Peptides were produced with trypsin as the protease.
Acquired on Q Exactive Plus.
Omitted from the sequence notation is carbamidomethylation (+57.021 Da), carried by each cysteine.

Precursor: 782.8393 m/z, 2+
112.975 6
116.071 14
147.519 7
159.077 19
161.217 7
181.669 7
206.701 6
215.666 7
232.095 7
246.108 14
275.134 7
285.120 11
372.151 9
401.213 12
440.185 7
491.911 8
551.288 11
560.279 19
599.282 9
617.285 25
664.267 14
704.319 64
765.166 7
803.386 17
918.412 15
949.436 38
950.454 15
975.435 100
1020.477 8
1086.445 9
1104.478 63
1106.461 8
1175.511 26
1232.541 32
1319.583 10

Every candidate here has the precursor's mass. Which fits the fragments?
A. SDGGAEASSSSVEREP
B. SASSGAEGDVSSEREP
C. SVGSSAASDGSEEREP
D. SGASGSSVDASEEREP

SASSGAEGDVSSEREP, listed as B. Matched ions (b and y): 3 for A, 13 for B, 2 for C and 2 for D.

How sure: 99%
What each peak is:
- y1, 116.071
- b2, 159.077
- b3, 246.108
- b5-H2O, 372.151
- y3, 401.213
- y5-H2O, 599.282
- y5, 617.285
- y6, 704.319
- y7, 803.386
- y8, 918.412
- y9, 975.435
- y10, 1104.478
- y11, 1175.511
- y12, 1232.541
- y13, 1319.583